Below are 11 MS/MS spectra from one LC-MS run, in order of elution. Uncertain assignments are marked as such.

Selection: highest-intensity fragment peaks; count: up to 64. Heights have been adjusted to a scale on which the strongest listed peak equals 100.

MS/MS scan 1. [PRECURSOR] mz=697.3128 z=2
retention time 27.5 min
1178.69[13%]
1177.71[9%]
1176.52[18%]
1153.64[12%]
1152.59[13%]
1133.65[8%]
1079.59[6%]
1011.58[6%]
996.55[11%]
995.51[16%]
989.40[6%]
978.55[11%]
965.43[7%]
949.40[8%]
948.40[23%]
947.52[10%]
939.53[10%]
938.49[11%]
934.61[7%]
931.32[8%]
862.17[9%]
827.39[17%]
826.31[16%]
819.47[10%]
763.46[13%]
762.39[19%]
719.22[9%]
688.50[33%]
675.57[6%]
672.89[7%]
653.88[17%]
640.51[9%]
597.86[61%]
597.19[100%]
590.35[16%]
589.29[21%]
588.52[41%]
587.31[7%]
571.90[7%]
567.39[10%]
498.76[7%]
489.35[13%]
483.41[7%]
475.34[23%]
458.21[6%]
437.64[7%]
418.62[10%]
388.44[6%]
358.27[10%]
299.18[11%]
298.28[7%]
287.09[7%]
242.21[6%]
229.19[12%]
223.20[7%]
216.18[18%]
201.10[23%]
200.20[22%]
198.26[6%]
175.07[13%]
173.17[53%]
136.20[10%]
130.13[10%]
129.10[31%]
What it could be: {"SLPMEMDDSRGR": "almost certain, 98%"}
Molecular formula: C54H92N18O21S2
Theoretical neutral mass: 1392.6126 Da
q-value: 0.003
Peaks accounted for: y1 +R = 175.07, y3 +RG = 388.44, y4 +S = 475.34, y7++ +MDD = 418.62, y8 +E = 965.43, y8++ = 483.41, y10++ +PM = 597.19, y11++ +L = 653.88, b2 +SL = 201.10, b3 +P = 298.28, y4-NH3 = 458.21, y8-NH3 = 948.40, y9-NH3 = 1079.59, y10-NH3 = 1176.52, y10-H2O++ = 588.52, b9-NH3 = 989.40, a2 = 173.17, prec-H2O++ = 688.50, y8-NH3 isotope = 949.40, y10-NH3 isotope = 1177.71

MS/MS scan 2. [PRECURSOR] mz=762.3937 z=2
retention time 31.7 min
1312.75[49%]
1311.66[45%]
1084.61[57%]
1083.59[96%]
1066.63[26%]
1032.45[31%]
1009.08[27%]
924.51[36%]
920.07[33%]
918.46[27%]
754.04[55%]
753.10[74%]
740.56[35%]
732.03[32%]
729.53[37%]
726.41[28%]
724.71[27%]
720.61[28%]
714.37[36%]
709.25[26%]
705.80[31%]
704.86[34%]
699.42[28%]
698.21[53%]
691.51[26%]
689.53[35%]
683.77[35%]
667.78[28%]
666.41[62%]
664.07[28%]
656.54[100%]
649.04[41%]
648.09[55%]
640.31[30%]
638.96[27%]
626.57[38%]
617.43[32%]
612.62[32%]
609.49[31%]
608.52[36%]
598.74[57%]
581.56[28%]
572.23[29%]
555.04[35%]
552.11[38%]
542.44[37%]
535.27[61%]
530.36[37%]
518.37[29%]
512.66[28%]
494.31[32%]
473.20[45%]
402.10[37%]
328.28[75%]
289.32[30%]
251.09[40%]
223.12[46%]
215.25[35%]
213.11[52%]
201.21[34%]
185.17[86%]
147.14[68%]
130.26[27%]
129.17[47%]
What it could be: unassigned

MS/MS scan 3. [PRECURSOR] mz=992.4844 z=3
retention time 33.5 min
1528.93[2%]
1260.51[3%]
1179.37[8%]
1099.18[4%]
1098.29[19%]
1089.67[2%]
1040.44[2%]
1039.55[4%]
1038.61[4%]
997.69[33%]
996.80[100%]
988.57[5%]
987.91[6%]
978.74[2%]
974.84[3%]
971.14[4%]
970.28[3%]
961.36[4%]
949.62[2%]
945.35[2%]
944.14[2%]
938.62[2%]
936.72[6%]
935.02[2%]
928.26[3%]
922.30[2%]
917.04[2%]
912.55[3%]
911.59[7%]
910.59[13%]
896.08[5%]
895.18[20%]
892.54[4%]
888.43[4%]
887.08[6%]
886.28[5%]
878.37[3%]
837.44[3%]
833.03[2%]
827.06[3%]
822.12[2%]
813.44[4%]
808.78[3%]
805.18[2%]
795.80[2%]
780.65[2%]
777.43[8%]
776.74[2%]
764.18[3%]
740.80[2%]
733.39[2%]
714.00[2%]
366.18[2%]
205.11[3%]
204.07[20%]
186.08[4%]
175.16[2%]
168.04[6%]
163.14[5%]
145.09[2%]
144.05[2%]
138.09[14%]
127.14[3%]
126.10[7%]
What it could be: not identified

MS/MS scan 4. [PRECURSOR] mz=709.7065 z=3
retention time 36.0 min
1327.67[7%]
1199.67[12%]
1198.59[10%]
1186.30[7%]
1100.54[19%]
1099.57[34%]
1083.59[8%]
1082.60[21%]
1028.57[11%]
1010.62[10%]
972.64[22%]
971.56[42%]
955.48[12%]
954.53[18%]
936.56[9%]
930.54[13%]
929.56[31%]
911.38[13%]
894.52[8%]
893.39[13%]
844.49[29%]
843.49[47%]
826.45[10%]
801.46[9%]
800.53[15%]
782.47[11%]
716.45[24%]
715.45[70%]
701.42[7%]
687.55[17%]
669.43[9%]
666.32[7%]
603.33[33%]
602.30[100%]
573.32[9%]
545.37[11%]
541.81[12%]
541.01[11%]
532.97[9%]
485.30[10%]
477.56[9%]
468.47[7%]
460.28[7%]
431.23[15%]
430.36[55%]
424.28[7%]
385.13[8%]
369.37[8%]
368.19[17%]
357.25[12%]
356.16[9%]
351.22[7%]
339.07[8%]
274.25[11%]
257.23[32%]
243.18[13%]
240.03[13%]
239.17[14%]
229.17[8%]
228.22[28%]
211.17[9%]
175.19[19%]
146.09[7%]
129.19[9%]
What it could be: none found

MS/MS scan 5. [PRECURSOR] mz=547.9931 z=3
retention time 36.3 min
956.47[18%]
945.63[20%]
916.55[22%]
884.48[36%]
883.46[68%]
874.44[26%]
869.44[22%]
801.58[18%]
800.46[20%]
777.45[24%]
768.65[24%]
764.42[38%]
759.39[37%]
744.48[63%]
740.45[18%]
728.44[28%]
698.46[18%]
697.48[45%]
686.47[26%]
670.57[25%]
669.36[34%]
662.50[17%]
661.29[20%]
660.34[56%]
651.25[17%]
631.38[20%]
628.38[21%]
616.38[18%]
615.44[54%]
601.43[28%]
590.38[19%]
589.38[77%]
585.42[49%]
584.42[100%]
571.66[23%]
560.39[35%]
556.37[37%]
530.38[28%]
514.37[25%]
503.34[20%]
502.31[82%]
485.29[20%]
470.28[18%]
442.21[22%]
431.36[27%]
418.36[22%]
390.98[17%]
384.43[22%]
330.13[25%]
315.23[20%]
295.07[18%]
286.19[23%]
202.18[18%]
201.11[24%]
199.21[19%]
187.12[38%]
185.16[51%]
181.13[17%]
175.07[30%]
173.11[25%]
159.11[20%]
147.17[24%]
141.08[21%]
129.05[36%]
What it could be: {"KLVLSSITNALAQQR": "almost certain, 99%"}
Molecular formula: C71H128N22O22
Theoretical neutral mass: 1640.9574 Da
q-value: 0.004
Peaks accounted for: y1 +R = 175.07, y3 +QQ = 431.36, y4 +A = 502.31, y5 +L = 615.44, y6 +A = 686.47, y7 +N = 800.46, b6 = 628.38, b10++ = 514.37, y2-NH3 = 286.19, y4-NH3 = 485.29, y4 isotope = 503.34, y5 isotope = 616.38

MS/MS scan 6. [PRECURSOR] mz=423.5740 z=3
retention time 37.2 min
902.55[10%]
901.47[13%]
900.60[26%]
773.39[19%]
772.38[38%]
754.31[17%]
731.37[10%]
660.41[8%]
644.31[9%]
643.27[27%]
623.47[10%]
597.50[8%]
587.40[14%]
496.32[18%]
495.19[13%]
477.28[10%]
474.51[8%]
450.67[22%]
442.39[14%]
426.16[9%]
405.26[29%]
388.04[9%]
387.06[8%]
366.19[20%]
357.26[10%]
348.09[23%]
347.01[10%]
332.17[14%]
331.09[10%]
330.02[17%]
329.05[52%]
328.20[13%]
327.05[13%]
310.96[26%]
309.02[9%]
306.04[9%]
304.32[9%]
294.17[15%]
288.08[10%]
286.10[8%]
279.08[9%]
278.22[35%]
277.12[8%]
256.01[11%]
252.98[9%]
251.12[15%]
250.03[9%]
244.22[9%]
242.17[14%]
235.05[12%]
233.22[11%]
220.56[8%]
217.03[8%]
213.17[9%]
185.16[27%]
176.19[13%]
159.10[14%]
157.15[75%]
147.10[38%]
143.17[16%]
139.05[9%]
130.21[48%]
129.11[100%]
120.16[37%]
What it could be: {"LAALKEFAFMK": "almost certain, 99%"}
Molecular formula: C61H97N13O14S
Theoretical neutral mass: 1267.6999 Da
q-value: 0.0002
Peaks accounted for: y1 +K = 147.10, y2 +M = 278.22, y3++ +F = 213.17, y4 +A = 496.32, y5 +F = 643.27, y6 +E = 772.38, y7++ +K = 450.67, b2 +LA = 185.16, y1-H2O = 129.11, a2 = 157.15, imm. F = 120.16, y5 isotope = 644.31

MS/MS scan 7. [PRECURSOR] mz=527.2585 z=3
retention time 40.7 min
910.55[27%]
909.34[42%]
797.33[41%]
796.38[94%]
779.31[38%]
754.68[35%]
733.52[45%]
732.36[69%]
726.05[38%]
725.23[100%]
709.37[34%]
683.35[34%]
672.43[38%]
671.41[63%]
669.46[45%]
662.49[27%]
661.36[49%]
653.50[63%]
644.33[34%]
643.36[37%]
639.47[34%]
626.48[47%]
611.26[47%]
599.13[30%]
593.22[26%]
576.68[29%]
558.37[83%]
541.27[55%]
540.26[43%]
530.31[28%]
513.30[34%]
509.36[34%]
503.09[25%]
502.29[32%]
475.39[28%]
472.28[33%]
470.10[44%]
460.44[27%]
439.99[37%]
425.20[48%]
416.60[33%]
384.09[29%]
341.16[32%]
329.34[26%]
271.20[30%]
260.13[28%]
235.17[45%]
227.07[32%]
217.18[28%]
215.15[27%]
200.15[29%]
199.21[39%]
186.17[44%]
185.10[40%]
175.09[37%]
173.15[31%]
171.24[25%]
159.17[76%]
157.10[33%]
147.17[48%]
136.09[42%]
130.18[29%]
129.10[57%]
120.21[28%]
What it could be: no peptide assigned

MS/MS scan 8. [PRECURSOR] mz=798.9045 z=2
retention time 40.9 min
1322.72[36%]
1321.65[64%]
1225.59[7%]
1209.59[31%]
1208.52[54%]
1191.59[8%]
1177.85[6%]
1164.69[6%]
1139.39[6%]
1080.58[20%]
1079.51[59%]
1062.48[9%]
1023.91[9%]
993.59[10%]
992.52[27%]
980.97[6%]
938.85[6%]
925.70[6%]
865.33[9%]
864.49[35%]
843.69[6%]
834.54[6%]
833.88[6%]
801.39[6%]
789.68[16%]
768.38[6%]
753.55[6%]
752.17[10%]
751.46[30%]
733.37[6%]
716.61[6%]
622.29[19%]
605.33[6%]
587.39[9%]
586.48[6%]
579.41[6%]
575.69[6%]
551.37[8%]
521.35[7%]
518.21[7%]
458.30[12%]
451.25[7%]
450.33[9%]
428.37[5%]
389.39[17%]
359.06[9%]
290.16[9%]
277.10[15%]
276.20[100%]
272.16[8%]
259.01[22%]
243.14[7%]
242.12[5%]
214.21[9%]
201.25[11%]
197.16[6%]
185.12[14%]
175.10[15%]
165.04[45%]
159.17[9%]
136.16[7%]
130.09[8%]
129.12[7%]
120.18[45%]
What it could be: {"LKFESGLC[+57.0215]TGDLEK": "about even, 40%"}
Peaks accounted for: y2 +EK = 276.20, y9 = 992.52, y10 +S = 1079.51, y11 +E = 1208.52, b2 +LK = 242.12, b4 +FE = 518.21, b5 +S = 605.33, b12 = 1321.65, y1-H2O = 129.12, y1-NH3 = 130.09, y10-NH3 = 1062.48, y13-H2O++ = 733.37, b5-H2O = 587.39, a2 = 214.21, y3 or b3 = 389.39, b11-NH3 or y11-NH3 = 1191.59, prec-H2O++ = 789.68, imm. F = 120.18, y9 isotope = 993.59, y10 isotope = 1080.58, y11 isotope = 1209.59, b12 isotope = 1322.72

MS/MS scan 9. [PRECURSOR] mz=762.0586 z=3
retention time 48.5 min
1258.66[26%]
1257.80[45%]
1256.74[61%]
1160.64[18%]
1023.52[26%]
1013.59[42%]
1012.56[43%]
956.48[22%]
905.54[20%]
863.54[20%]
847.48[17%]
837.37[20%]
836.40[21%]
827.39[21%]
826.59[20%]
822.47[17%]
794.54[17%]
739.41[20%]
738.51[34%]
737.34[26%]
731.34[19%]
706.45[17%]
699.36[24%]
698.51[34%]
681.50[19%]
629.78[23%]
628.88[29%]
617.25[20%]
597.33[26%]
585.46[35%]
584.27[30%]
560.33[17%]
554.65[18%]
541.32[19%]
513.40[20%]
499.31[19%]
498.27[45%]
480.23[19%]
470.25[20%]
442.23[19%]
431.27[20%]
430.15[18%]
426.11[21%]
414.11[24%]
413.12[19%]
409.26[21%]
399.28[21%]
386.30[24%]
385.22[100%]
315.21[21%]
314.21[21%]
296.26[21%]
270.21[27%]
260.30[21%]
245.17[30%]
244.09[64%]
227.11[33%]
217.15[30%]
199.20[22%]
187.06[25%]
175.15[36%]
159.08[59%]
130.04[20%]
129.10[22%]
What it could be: unknown

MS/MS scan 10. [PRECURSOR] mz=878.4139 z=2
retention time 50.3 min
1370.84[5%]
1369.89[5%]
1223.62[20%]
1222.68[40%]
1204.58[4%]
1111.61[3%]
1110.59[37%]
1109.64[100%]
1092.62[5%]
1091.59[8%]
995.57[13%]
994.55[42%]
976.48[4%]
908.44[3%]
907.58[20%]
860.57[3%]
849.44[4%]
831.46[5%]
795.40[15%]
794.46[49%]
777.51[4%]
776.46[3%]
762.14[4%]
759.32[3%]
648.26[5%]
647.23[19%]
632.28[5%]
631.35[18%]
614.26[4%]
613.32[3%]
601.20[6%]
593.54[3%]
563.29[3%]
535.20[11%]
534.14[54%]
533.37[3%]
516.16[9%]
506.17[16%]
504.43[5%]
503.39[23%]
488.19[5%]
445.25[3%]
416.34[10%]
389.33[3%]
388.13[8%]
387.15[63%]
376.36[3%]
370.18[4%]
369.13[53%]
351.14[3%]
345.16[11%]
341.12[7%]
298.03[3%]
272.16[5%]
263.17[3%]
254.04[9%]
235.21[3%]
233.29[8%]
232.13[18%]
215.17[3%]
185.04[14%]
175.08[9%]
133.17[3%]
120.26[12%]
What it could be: no confident match

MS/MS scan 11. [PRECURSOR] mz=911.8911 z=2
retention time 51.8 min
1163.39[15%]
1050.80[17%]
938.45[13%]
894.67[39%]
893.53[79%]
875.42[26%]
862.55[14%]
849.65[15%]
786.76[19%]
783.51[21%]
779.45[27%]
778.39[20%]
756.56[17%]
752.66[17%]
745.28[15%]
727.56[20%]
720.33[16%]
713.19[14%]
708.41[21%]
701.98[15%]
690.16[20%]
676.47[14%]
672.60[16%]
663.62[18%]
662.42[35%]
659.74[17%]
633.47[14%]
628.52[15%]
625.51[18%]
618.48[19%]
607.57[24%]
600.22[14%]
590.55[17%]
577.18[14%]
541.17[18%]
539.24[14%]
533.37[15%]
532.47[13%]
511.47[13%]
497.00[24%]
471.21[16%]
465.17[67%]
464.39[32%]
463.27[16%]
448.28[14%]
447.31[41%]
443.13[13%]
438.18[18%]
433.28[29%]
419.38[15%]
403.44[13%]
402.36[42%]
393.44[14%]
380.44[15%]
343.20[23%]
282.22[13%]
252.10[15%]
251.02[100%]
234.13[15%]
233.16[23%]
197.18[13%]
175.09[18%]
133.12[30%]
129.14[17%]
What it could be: unidentified

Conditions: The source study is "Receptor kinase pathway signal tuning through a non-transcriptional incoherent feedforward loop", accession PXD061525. The sample under study is from Arabidopsis thaliana. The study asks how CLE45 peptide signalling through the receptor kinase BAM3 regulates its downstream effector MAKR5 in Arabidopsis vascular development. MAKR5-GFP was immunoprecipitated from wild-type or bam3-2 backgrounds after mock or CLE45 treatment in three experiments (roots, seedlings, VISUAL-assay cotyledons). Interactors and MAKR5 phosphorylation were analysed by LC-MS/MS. Anti-GFP immunoprecipitation of MAKR5-GFP, SDS-PAGE, in-gel trypsin digestion (5 lane slices for shotgun, or MAKR5 band for phospho analysis); nano-LC C18 on an Orbitrap Fusion, DDA top speed, HCD, ion-trap MS2. Sample conditions: treatment: mock; material: seedlings; time: 2 h treatment; extract: anti-GFP immunoprecipitate, MAKR5 gel band 60-100 kDa. The peptides come from proteins digested with trypsin. Data were collected on Orbitrap Fusion. The fragment scans are low resolution (about ±0.5 m/z).